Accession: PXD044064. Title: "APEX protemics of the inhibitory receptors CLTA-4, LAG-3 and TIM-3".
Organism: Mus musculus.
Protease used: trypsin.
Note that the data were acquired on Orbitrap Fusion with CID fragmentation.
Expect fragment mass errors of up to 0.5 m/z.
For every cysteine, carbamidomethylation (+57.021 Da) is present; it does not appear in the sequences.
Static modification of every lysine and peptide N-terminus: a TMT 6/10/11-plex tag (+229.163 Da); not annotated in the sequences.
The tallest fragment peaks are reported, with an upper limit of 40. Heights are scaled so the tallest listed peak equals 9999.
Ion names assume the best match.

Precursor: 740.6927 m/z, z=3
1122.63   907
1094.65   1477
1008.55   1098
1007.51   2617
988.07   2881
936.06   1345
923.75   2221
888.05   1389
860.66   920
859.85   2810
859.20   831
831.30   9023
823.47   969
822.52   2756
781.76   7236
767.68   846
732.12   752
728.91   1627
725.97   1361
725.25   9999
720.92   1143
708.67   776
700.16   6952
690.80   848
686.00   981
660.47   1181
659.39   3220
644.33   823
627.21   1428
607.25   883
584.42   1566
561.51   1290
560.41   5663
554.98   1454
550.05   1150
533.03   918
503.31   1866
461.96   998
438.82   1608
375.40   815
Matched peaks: none
Top hit: not identified